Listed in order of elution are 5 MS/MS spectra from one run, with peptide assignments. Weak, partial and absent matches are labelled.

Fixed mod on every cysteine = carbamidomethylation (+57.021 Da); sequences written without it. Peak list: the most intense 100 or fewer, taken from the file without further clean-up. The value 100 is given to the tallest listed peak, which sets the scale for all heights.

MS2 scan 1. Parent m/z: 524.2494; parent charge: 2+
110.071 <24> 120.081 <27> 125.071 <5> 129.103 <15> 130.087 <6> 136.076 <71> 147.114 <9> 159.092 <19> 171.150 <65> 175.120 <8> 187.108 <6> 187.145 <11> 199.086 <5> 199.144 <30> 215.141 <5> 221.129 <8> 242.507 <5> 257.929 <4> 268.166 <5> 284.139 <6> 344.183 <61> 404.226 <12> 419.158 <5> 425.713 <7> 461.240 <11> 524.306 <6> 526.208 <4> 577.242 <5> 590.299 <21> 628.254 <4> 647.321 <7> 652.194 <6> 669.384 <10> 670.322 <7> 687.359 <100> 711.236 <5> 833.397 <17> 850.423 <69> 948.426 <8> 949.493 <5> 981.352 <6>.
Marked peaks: 147.114 -> y1 +K | 461.240 -> y4 +EAN | 647.321 -> y5 +W | 833.397 -> y6 +W | 948.426 -> y7 +D | 129.103 -> y1-18 | 130.087 -> y1-17 | 187.108 -> a2 | 159.092 -> W immonium
Putative peptide: VDWWEANK (probable)
Matched intensity: 14% | Bond coverage: 5 of 7

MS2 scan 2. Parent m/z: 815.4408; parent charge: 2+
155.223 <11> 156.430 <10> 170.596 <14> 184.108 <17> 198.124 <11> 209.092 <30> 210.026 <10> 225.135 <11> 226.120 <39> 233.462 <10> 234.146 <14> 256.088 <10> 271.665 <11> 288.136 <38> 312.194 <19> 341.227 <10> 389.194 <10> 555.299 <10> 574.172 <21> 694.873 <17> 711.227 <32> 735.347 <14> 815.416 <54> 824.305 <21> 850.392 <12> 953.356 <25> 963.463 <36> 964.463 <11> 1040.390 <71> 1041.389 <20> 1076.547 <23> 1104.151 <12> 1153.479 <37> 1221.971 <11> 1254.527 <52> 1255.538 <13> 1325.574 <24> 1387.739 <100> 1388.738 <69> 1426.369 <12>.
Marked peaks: 234.146 -> y2 +SK | 735.347 -> y7 | 850.392 -> y8 +D | 963.463 -> y9 +L | 1076.547 -> y10 +I | 1387.739 -> y13 +PTL | 225.135 -> b2-18 | 226.120 -> b2-17 | 312.194 -> internal-PTL | 964.463 -> y9 isotope | 1388.738 -> y13 isotope
Putative peptide: NKPTLILDVEGTDSK (probable)
Matched intensity: 36% | Bond coverage: 6 of 14

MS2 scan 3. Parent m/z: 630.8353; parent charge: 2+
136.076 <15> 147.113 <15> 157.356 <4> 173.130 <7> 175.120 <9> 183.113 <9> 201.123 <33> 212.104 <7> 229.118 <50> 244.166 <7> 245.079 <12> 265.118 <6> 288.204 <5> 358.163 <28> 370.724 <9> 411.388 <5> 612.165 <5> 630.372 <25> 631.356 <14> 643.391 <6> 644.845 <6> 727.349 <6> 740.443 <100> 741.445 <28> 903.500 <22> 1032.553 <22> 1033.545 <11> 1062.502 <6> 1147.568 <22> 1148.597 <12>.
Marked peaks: 175.120 -> y1 +R | 288.204 -> y2 +L | 643.391 -> y5 +NQL | 740.443 -> y6 +P | 370.724 -> y6^2+ | 903.500 -> y7 +Y | 1032.553 -> y8 +E | 1147.568 -> y9 +D | 229.118 -> b2 +ID | 358.163 -> b3 +E | 201.123 -> a2 | 212.104 -> internal-PN | 245.079 -> internal-DE | 136.076 -> Y immonium | 741.445 -> y6 isotope
Putative peptide: IDEYPNQLLR (secure)
Matched intensity: 73% | Bond coverage: 7 of 9

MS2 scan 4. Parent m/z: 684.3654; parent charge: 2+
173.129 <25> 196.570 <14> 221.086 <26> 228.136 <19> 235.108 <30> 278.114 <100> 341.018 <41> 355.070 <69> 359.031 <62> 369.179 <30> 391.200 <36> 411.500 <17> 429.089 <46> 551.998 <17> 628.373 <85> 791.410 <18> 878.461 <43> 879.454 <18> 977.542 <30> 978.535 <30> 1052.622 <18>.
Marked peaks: 628.373 -> y6 | 878.461 -> y8 +SY | 977.542 -> y9 +V | 278.114 -> b2 +YN | 391.200 -> b3 +L | 369.179 -> internal-PGVD
Putative peptide: YNLVSYPGVDLK (probable)
Matched intensity: 42% | Bond coverage: 4 of 11

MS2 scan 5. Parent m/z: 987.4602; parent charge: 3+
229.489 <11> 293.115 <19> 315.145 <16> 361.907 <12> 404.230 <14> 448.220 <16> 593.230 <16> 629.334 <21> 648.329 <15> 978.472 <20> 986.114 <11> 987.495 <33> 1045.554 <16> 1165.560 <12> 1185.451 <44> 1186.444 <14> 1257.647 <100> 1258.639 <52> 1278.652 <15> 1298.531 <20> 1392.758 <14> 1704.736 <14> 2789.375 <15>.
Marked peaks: 448.220 -> y4 | 648.329 -> y6 +TV | 1045.554 -> y10 | 1257.647 -> y12 +PD | 629.334 -> y12^2+ | 1185.451 -> b10 | 593.230 -> b10^2+ | 1298.531 -> b11 +I | 293.115 -> internal-YE | 1186.444 -> b10 isotope | 1258.639 -> y12 isotope
Putative peptide: SEEHSDEIEEIYELPDGNLITVGSER (uncertain)

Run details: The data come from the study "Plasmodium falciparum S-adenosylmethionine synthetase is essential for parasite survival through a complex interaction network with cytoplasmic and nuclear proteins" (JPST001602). The sample: organism: Plasmodium falciparum; strain: NF54; extract: streptavidin pull-down of biotinylated proteins; method: nanoLC-MS/MS Orbitrap Exploris 480 DDA positive mode. Proteins were digested with trypsin. Fragmented using HCD.